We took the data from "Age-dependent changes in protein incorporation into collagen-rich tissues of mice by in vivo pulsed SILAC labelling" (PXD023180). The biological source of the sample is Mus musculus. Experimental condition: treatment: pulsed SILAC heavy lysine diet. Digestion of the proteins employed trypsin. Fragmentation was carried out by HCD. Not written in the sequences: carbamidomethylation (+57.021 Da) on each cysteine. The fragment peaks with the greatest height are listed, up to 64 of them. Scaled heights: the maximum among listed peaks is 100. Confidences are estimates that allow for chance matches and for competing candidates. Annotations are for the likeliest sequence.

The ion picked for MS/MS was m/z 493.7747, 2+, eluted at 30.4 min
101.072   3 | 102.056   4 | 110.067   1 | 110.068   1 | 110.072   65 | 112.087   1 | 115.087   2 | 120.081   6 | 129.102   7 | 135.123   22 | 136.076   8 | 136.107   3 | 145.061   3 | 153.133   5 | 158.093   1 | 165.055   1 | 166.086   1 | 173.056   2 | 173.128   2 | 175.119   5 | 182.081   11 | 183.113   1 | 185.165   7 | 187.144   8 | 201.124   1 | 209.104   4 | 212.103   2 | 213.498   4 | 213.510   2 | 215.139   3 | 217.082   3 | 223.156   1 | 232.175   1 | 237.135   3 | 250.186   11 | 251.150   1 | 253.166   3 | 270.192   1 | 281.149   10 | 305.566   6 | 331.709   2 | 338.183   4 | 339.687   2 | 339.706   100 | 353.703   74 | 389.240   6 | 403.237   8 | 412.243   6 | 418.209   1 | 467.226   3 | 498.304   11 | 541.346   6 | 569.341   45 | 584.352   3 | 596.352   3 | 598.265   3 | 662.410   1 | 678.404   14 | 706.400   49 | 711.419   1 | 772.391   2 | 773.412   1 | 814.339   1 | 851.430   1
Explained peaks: y1 = 182.081; y2 = 281.149; y3 = 418.209; b2 = 270.192; b4 = 498.304; b5 = 569.341; b6 = 706.400; b6 2+ = 353.703; b7 2+ = 403.237; b2-NH3 = 253.166; a5 = 541.346; a6 = 678.404; internal AH = 209.104; internal HV = 237.135; Imm-E = 102.056; Imm-H = 110.072; Imm-R-NH3 = 112.087; Imm-Y = 136.076
Call: LRVEAHVY
Confidence in the match: high
Calculated mass: 985.5345 Da
Explained intensity: 55%
Cleavages seen: 5 of 7
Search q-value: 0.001
From protein: Titin (Ttn, A2ASS6)
Location: 20705-20712